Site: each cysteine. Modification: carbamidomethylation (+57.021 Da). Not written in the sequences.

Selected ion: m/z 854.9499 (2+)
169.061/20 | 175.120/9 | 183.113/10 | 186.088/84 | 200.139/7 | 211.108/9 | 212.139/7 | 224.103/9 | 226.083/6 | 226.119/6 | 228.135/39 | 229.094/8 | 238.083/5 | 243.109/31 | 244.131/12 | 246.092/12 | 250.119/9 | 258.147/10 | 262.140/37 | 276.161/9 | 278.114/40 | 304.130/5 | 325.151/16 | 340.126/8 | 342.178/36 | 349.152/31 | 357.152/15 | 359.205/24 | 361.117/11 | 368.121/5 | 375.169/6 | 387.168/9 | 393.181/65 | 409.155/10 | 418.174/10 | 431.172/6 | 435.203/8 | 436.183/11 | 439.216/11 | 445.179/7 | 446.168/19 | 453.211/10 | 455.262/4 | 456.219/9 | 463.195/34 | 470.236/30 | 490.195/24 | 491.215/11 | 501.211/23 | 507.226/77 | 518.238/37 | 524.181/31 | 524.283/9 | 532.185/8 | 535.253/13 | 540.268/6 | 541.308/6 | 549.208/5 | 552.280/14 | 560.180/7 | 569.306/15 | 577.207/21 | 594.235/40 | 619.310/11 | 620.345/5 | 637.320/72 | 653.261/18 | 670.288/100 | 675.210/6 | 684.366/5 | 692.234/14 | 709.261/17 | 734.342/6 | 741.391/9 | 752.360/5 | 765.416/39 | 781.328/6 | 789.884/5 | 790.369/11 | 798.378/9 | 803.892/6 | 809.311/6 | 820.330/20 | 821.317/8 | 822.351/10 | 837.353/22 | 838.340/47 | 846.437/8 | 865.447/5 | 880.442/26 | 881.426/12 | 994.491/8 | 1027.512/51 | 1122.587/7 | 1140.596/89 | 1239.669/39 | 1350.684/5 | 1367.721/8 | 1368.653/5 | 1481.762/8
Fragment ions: 439.22 (y3), 540.27 (y4), 637.32 (y5), 765.42 (y6), 880.44 (y7), 1027.51 (y8), 1140.60 (y9), 1239.67 (y10), 1367.72 (y11), 684.37 (y11++), 1481.76 (y12), 741.39 (y12++), 228.14 (b2), 342.18 (b3), 470.24 (b4), 569.31 (b5), 258.15 (y2-H2O), 619.31 (y5-H2O), 1122.59 (y9-H2O), 211.11 (b2-NH3), 325.15 (b3-NH3), 453.21 (b4-NH3), 552.28 (b5-NH3), 200.14 (a2), 541.31 (a5), 846.44 (p-NH3++), 357.15 (int(NNQ)), 455.26 (int(NQVL)), 456.22 (int(NNQV)), 491.22 (int(PTYE))
Ranked matches:
1. LNNQVLFDKPTYEK 0.99
Modifications: none | Theoretical neutral mass: 1707.8832 Da | Error: +1.2 ppm | Backbone bonds with an ion: 10 of 13 | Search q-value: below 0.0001 | From protein: 40S ribosomal protein S25 (RpS25, Q5UAL8)

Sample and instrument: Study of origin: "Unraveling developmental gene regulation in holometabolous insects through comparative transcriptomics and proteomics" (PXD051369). The specimen is from Bombyx mori. Conditions of this sample: material: whole animal; time: pupa, day 3 post-pupation; stage: pupa. Peptides were produced with trypsin as the protease. For these measurements the instrument was Orbitrap Exploris 480 and fragmentation was done by HCD.